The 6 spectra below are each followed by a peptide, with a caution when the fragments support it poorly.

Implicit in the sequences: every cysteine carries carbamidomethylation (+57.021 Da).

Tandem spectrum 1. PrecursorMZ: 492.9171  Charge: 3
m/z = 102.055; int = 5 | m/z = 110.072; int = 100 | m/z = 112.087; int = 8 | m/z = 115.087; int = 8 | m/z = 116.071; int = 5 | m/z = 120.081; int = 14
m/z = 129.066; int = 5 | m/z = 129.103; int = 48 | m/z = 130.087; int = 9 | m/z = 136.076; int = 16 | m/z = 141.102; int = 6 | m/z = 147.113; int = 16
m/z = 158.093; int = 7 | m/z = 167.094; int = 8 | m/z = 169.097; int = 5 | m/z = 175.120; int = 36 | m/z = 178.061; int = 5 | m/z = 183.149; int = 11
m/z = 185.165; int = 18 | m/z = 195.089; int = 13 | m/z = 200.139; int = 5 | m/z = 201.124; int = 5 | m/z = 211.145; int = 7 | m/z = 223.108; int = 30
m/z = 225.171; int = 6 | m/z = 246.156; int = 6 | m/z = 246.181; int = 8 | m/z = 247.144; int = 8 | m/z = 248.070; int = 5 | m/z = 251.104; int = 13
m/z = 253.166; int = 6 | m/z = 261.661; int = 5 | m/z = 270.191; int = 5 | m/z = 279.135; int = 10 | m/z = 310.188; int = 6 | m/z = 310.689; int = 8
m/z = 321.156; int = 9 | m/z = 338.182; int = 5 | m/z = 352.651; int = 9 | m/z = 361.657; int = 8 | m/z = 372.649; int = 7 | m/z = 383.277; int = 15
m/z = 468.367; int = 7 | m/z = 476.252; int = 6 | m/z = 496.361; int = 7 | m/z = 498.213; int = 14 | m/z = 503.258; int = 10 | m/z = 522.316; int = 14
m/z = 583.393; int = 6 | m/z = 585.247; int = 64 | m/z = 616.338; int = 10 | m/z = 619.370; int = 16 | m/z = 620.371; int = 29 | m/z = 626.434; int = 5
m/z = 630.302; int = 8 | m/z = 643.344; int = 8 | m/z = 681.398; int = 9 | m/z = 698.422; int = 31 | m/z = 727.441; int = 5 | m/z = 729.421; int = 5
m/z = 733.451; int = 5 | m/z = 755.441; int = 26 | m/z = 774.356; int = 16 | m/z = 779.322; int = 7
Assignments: 175.120 [y1 +R] | 338.182 [y2 +Y] | 498.213 [y3 +C] | 585.247 [y4 +S] | 361.657 [y5²⁺ +H] | 779.322 [y6 +G] | 270.191 [b2 +RL] | 383.277 [b3 +L] | 496.361 [b4 +L] | 583.393 [b5 +S] | 698.422 [b6 +D] | 755.441 [b7 +G] | 158.093 [y1-NH3] | 321.156 [y2-NH3] | 352.651 [y5-H2O²⁺] | 253.166 [b2-NH3] | 681.398 [b6-NH3] | 468.367 [a4] | 167.094 [internal GH-CO] | 195.089 [internal GH] | 201.124 [internal LS] | 248.070 [internal SC] | 110.072 [imm. H] | 112.087 [imm. R-NH3] | 136.076 [imm. Y]
Proposed peptides:
1) RLLLSDGHSCYR, 0.99
Monoisotopic mass: 1475.7303 Da | Matched intensity: 51% | Backbone bonds with an ion: 10 of 11 | Stretches of unproven order: R1-L2

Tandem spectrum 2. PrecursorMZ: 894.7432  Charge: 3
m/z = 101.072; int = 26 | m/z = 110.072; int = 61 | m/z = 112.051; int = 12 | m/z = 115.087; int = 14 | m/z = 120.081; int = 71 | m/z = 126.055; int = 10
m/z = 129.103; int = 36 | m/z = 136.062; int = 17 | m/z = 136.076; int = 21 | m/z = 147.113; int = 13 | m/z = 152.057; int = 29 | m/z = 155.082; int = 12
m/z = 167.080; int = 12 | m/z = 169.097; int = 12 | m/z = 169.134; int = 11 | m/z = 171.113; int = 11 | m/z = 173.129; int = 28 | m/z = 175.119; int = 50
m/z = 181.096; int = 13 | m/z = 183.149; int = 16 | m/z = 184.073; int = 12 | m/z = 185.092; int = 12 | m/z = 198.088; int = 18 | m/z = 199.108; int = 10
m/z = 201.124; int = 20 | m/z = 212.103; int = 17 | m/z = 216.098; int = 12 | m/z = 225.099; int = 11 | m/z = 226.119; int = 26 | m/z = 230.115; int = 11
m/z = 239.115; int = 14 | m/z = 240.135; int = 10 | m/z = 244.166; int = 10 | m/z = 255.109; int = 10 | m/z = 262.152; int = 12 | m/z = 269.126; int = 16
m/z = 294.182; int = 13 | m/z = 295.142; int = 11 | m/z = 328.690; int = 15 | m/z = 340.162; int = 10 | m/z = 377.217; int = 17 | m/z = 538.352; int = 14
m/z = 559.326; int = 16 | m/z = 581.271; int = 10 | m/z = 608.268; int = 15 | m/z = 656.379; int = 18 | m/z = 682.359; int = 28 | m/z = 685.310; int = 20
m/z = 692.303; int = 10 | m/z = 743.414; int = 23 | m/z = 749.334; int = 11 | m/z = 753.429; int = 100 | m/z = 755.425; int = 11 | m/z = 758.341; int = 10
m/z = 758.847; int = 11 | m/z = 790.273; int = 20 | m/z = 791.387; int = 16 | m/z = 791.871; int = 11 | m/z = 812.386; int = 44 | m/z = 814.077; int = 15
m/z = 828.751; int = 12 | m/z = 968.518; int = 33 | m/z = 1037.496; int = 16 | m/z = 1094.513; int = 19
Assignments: 175.119 [y1 +R] | 262.152 [y2 +S] | 812.386 [y7] | 1037.496 [y9 +PQ] | 1094.513 [y10 +G] | 239.115 [b2 +HT] | 790.273 [b7-H2O] | 269.126 [internal PNG] | 294.182 [internal PPV] | 340.162 [internal PNGA] | 101.072 [imm. Q] | 110.072 [imm. H] | 120.081 [imm. F]
Proposed peptides:
1) HTS(+79.97)LSDSPPVPNGAFGPQPGHQMSR via the M+1 peak, 0.20
2) HTSLS(+79.97)DSPPVPNGAFGPQPGHQMSR via the M+1 peak, 0.20
3) HTSLSDS(+79.97)PPVPNGAFGPQPGHQMSR via the M+1 peak, 0.15
4) other, 0.45

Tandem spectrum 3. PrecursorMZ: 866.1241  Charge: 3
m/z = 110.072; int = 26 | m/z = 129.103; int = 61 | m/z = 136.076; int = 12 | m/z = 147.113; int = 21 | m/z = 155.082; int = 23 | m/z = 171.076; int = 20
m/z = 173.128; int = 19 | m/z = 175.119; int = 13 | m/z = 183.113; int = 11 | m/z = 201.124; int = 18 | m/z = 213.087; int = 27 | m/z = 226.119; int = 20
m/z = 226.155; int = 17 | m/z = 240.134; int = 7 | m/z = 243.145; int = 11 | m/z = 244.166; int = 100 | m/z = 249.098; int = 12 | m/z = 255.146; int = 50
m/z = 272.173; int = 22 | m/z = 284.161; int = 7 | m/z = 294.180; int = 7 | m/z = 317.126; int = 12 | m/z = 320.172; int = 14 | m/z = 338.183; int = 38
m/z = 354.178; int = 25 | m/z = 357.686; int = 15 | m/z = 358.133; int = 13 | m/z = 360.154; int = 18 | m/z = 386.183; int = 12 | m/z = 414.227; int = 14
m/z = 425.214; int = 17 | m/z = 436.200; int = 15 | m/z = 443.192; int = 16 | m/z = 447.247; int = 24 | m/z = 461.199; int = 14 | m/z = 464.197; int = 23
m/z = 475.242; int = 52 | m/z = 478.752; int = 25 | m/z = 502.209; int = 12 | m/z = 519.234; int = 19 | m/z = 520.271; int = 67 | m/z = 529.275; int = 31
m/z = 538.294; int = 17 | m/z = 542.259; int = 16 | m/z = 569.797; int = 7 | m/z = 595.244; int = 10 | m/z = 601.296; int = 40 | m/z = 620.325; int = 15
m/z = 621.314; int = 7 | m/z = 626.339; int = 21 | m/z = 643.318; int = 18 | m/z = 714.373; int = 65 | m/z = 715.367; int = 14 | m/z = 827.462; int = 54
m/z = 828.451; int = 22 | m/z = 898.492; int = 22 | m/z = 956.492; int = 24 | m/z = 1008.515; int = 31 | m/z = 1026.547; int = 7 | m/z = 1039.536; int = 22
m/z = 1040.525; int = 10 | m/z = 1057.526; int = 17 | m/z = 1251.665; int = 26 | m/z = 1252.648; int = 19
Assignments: 147.113 [y1 +K] | 244.166 [y2 +P] | 601.296 [y5 +NQD] | 898.492 [y8 +ALI] | 1026.547 [y9 +Q] | 1251.665 [y12 +PGA] | 626.339 [y12²⁺] | 201.124 [b2 +SL] | 338.183 [b3 +H] | 475.242 [b4 +H] | 714.373 [b7 +PAA] | 357.686 [b7²⁺] | 827.462 [b8 +I] | 414.227 [b8²⁺] | 956.492 [b9 +E] | 478.752 [b9²⁺] | 1057.526 [b10 +T] | 529.275 [b10²⁺] | 129.103 [y1-H2O] | 226.155 [y2-H2O] | 183.113 [b2-H2O] | 320.172 [b3-H2O] | 1039.536 [b10-H2O] | 520.271 [b10-H2O²⁺] | 569.797 [b11-H2O²⁺] | 620.325 [b12-H2O²⁺] | 173.128 [a2] | 447.247 [a4] | 155.082 [internal PG] | 213.087 [internal DP] | 226.119 [internal PGA] | 240.134 [internal PAA] | 354.178 [internal PGAQ] | 425.214 [internal PGAQA] | 110.072 [imm. H]
Proposed peptides:
1) SLHHPAAIETVTSPGAQALINQDPK via the M+1 peak, 0.99
Monoisotopic mass: 2594.3453 Da | Matched intensity: 68% | Backbone bonds with an ion: 13 of 24 | Stretches of unproven order: S1-L2, P5-A7, V11-S13, P14-A16, A18-I20, N21-D23

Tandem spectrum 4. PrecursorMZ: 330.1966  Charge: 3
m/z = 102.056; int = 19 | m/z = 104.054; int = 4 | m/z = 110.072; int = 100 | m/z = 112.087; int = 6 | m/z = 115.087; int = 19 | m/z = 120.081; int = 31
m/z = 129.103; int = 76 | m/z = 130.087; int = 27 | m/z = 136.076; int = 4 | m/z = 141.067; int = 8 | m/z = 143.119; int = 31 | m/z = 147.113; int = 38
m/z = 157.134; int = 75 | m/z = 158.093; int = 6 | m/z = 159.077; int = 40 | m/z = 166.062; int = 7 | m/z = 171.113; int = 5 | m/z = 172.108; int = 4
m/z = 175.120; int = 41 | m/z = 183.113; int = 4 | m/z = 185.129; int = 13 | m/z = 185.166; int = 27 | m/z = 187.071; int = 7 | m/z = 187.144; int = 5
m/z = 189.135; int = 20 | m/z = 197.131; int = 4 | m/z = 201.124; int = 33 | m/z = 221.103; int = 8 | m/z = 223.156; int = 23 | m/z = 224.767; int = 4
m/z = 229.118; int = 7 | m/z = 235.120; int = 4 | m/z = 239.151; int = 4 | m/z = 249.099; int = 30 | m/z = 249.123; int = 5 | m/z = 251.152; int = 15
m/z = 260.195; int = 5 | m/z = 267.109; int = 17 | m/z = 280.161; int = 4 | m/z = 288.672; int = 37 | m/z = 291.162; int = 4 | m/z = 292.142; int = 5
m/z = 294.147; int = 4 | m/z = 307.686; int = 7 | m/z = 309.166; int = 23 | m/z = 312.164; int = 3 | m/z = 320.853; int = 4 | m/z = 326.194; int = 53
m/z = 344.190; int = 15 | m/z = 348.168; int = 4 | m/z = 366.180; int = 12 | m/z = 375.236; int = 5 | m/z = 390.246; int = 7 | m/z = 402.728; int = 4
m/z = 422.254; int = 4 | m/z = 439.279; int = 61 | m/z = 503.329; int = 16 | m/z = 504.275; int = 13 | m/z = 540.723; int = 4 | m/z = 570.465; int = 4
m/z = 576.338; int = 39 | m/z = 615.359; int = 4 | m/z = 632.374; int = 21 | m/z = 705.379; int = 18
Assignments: 189.135 [y1 +R(+14.02)] | 326.194 [y2 +H] | 439.279 [y3 +I] | 576.338 [y4 +H] | 288.672 [y4²⁺] | 705.379 [y5 +E] | 402.728 [y6²⁺ +V] | 185.129 [b2 +AL] | 172.108 [y1-NH3] | 309.166 [y2-NH3] | 422.254 [y3-NH3] | 280.161 [y4-NH3²⁺] | 344.190 [y5-H2O²⁺] | 157.134 [a2] | 201.124 [internal VE-CO] | 223.156 [internal HI-CO] | 229.118 [internal VE] | 249.099 [internal EH-H2O] | 251.152 [internal HI] | 267.109 [internal EH] | 348.168 [internal VEH-H2O] | 366.180 [internal VEH] | 102.056 [imm. E] | 110.072 [imm. H]
Proposed peptides:
1) ALVEHIHR(+14.02), 0.85
2) other, 0.15
Monoisotopic mass: 987.5614 Da | Matched intensity: 55% | Backbone bonds with an ion: 6 of 7 | Stretches of unproven order: A1-L2

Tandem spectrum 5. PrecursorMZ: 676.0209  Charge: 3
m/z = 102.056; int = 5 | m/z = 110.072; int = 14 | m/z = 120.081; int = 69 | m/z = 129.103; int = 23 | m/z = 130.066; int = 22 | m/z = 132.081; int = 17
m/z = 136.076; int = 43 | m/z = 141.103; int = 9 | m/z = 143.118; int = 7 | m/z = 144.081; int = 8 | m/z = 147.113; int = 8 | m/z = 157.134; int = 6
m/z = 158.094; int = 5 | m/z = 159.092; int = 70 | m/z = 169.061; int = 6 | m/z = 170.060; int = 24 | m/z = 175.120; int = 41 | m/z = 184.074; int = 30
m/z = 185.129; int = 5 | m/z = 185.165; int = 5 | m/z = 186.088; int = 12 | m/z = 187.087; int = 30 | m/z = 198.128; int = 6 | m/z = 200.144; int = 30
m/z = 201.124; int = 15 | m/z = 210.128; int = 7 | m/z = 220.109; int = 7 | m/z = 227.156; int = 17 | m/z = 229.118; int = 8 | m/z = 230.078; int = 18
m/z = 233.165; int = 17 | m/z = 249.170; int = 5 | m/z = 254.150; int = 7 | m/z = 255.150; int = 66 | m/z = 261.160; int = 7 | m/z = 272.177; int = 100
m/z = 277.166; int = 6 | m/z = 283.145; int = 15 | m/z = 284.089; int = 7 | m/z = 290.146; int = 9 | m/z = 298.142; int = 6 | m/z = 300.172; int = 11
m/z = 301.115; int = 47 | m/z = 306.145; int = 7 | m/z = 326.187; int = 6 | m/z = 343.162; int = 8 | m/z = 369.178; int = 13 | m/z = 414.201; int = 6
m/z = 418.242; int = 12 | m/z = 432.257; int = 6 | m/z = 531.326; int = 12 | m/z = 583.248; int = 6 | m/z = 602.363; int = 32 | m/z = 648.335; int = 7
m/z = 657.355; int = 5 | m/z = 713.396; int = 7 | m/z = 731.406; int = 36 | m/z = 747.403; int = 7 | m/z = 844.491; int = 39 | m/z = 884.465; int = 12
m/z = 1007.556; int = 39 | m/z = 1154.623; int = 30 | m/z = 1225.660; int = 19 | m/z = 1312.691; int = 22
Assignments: 175.120 [y1 +R] | 290.146 [y2 +D] | 418.242 [y3 +K] | 531.326 [y4 +L] | 602.363 [y5 +A] | 731.406 [y6 +E] | 844.491 [y7 +L] | 1007.556 [y8 +Y] | 1154.623 [y9 +F] | 1225.660 [y10 +A] | 1312.691 [y11 +S] | 713.396 [y12²⁺ +L] | 300.172 [b2 +WI] | 158.094 [y1-NH3] | 648.335 [y11-NH3²⁺] | 583.248 [b5-NH3] | 272.177 [a2] | 157.134 [internal IA-CO] | 185.129 [internal IA] | 186.088 [internal AN] | 201.124 [internal LS] | 229.118 [internal DL] | 230.078 [internal ND] | 301.115 [internal AND] | 306.145 [internal SAF] | 343.162 [internal NDL] | 414.201 [internal IAND] | 102.056 [imm. E] | 120.081 [imm. F] | 136.076 [imm. Y] | 159.092 [imm. W]
Proposed peptides:
1) WIANDLSAFYLEALKDR via the M+1 peak, 0.98
Monoisotopic mass: 2024.0367 Da | Matched intensity: 62% | Backbone bonds with an ion: 13 of 16 | Stretches of unproven order: W1-I2, A3-D5

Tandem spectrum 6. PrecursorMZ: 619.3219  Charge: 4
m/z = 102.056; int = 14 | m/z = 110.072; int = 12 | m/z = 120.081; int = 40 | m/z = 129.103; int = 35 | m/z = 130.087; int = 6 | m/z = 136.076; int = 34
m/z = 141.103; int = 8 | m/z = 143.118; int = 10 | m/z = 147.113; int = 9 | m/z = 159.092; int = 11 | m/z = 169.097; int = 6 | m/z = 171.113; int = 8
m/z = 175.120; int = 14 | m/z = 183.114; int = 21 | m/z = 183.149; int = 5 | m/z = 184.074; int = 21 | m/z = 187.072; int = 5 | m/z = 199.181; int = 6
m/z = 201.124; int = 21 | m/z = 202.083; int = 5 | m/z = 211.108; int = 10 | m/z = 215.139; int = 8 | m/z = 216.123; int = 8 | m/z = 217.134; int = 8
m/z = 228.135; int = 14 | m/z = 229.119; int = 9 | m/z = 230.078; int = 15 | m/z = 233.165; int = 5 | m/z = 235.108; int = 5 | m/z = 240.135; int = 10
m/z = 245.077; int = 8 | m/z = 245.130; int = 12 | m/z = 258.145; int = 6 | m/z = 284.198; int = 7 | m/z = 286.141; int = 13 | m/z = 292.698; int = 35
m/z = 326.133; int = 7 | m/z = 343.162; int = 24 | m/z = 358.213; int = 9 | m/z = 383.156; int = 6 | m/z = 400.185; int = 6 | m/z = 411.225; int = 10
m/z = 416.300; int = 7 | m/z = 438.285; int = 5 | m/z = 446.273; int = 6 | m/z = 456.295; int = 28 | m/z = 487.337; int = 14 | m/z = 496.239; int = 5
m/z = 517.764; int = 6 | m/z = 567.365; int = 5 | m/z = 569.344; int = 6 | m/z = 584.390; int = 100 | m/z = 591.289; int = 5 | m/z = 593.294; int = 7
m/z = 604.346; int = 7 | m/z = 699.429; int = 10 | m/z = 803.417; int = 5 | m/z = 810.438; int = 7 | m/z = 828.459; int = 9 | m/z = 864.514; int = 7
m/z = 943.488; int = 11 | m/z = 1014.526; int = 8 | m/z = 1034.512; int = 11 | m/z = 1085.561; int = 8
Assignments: 147.113 [y1 +K] | 416.300 [y3 +LR] | 487.337 [y4 +A] | 584.390 [y5 +P] | 292.698 [y5²⁺] | 828.459 [y7 +ED] | 943.488 [y8 +D] | 1014.526 [y9 +A] | 1085.561 [y10 +A] | 228.135 [b2 +LN] | 343.162 [b3 +D] | 129.103 [y1-H2O] | 130.087 [y1-NH3] | 567.365 [y5-NH3] | 211.108 [b2-NH3] | 326.133 [b3-NH3] | 496.239 [b5-NH3] | 284.198 [internal LGL] | 286.141 [internal DLG] | 400.185 [internal NDLG] | 438.285 [internal PALR] | 102.056 [imm. E] | 120.081 [imm. F]
Proposed peptides:
1) LNDLGLIEKDFEAADEDPALRK via the M+2 peak, 0.90
Monoisotopic mass: 2471.2544 Da | Matched intensity: 49% | Backbone bonds with an ion: 10 of 21 | Stretches of unproven order: L1-N2, L4-E12, E16-D17, L20-R21

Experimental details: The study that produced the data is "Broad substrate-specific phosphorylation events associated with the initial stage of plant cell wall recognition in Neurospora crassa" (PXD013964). The material is from Neurospora crassa. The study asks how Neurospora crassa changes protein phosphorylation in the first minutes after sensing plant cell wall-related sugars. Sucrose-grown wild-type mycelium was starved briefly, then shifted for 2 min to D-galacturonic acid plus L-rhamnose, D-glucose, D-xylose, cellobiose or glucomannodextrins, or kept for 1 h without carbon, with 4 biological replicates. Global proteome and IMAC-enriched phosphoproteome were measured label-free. Digested with trypsin. The experiment used Q Exactive as its mass spectrometer.